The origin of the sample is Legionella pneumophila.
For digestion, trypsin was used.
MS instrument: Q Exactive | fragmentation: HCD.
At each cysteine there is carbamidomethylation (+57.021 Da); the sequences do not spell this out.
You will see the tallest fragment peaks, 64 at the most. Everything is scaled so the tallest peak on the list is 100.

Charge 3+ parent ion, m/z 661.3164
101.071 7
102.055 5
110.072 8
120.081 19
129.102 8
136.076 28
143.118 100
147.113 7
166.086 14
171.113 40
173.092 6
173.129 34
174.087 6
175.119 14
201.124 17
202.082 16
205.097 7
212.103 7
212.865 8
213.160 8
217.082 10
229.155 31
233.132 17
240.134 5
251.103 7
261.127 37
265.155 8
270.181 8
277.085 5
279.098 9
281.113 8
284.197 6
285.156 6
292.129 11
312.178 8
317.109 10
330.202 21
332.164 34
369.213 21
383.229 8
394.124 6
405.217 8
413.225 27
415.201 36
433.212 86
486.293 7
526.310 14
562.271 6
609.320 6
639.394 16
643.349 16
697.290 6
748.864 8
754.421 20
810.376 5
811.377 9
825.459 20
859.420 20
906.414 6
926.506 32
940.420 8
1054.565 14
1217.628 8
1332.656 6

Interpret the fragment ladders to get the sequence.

Taking the precursor at m/z 661.3164 with its charge of 3+, we get a neutral mass of 1980.927 Da.

Reading the y ions from the C-terminus, with water plus a proton (19.018) as the start:
y1 175.119: +156.101 = R
y2 312.178: +137.059 = H
y3 413.225: +101.047 = T
y4 526.310: +113.085 = L/I
y5 639.394: +113.084 = L/I
y6 754.421: +115.027 = D
y7 825.459: +71.038 = A
y8 926.506: +101.047 = T
y9 1054.565: +128.059 = Q
y10 1217.628: +163.063 = Y
y11 1332.656: +115.028 = D
Going from the last y ion to the whole peptide (MH+): 649.28 = an open gap

b fragments, read from the N-terminus, starting with one proton (1.007):
b2 171.113: +170.106 = a gap (could be A + V, or G + L/I, in either order)
b3 285.156: +114.043 = N

The complement of y 1332.656 lies 365.13 from b 285.156: an open gap

These steps get as far as [170.106]N[365.13]DYQTADLLTHR, leaving the gaps open. L stands for leucine or isoleucine, which have the same mass.

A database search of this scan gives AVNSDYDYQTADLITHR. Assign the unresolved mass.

170.106 = AV (calculated 170.106)
365.13 = SDY (calculated 365.122)
Whole peptide: calculated 1980.918 Da, measured 1980.927.

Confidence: high
Fragment assignments:
101.071: Q immonium
110.072: H immonium
136.076: Y immonium
143.118: a2+
171.113: b2+
175.119: y1+
285.156: b3+
312.178: y2+
317.109: int NSD
394.124: int DYD
413.225: y3+
526.310: y4+
609.320: y10++
639.394: y5+
754.421: y6+
825.459: y7+
906.414: y15++
926.506: y8+
1054.565: y9+
1217.628: y10+
1332.656: y11+